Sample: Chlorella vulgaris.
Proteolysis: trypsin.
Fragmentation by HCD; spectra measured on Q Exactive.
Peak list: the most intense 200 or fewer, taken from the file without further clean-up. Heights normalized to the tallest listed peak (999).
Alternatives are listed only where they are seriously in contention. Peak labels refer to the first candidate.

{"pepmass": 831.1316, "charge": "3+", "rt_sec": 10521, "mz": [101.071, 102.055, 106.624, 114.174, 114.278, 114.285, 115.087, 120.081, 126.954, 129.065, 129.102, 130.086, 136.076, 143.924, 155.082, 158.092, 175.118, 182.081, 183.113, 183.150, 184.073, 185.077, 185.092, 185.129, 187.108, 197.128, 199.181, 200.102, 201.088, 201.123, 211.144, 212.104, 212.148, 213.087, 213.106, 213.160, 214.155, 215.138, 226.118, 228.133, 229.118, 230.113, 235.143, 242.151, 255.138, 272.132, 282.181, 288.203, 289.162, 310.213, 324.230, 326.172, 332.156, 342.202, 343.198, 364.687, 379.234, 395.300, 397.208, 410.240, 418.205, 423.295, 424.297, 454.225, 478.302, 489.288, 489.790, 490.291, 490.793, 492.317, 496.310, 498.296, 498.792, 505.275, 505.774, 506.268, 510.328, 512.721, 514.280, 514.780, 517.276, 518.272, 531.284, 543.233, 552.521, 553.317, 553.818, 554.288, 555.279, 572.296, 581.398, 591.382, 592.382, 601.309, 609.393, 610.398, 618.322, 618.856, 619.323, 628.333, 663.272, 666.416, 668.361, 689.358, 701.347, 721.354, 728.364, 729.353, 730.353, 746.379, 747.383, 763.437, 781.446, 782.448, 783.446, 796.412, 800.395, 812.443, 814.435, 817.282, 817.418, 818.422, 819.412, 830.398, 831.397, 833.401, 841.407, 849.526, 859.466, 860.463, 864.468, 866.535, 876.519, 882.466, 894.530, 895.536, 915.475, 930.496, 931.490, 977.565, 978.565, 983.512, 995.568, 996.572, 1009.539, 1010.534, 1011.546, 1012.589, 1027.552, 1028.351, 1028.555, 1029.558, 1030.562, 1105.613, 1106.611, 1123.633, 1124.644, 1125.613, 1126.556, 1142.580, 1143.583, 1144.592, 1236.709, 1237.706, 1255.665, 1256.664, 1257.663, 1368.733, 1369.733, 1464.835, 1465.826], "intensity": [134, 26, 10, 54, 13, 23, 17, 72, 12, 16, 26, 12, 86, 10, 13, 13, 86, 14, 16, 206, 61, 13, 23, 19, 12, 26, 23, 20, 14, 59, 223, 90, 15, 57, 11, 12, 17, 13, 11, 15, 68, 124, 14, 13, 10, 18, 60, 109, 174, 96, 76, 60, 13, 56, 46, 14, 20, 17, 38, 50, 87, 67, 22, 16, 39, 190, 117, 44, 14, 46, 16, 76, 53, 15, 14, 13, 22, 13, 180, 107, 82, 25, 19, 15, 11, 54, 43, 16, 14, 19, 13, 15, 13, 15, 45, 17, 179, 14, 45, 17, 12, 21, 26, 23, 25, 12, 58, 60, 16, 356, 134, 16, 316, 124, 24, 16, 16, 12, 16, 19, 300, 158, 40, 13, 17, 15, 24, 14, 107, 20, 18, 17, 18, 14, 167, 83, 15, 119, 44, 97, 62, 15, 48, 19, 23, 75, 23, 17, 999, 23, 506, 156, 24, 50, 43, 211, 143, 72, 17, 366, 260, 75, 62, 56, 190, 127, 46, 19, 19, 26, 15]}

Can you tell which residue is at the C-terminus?
Arginine, R.

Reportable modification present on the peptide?
No, nothing to report.

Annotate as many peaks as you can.
ion	m/z
Imm-Q	101.071
Imm-E	102.055
y1-NH3	158.092
y1	175.118
int(TV-H2O)	183.113
a2	183.150
int(DP-CO)	185.092
int(LA)	185.129
int(VS)	187.108
int(IT-H2O)	197.128
int(AQ)	200.102
int(TV)	201.123
b2	211.144
int(TQ-H2O)	212.104
b2 13C	212.148
int(DP)	213.087
int(TQ-H2O) 13C	213.106
int(LV)	213.160
int(QI-CO)	214.155
int(IT)	215.138
int(DI)	229.118
int(TQ)	230.113
int(QI)	242.151
y2-NH3	272.132
int(PLA)	282.181
y2	289.162
int(PLV)	310.213
b3	324.230
int(IDP)	326.172
int(IID)	342.202
int(ITQ)	343.198
y6-H2O^2+	364.687
a4	395.300
int(DPLA)	397.208
int(PLAQ)	410.240
y3	418.205
b4	423.295
b4 13C	424.297
b5-H2O	492.317
int(PLVSV)	496.310
y9-H2O^2+	505.275
y9-H2O^2+ 13C	505.774
b5	510.328
y9^2+	514.280
y9^2+ 13C	514.780
y4	517.276
a6	581.398
b6-H2O	591.382
b6	609.393
b6 13C	610.398
y5	618.322
y5 13C	619.323
y11^2+	628.333
b7	666.416
y6-H2O	728.364
y6-NH3	729.353
y6-NH3 13C	730.353
y6	746.379
y6 13C	747.383
b8-H2O	763.437
b8	781.446
b8 13C	782.448
b8 13C2	783.446
y7-NH3	800.395
y7	817.418
y7 13C	818.422
a9	866.535
b9-H2O	876.519
b9	894.530
b9 13C	895.536
y8	930.496
b10-H2O	977.565
b10-H2O 13C	978.565
b10	995.568
b10 13C	996.572
y9-H2O	1009.539
y9-NH3	1010.534
y9-NH3 13C	1011.546
y9	1027.552
y9 13C	1028.555
y9 13C2	1029.558
y9 13C3	1030.562
b11-H2O	1105.613
b11-H2O 13C	1106.611
b11	1123.633
b11 13C	1124.644
y10	1142.580
y10 13C	1143.583
y10 13C2	1144.592
b12	1236.709
b12 13C	1237.706
y11	1255.665
y11 13C	1256.664
y11 13C2	1257.663
y12	1368.733
y12 13C	1369.733
b14	1464.835
b14 13C	1465.826

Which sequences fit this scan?
LPLVSVGDITQIIDPLAQTVENR
Estimated probability: 0.99

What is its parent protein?
Plastid lipid-associated protein/fibrillin conserved domain-containing protein (D9Q98_002013, A0A9D4TVE6), residues 136 to 158.

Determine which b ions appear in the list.
b2, b3, b4, b5, b6, b7, b8, b9, b10, b11, b12 and b14.

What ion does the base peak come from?
The ion y9 accounts for m/z 1027.552: the last 9 residues (PLAQTVENR), charge 1+.

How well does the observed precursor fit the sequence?
theoretical_mz=831.1304; error=+1.5 ppm.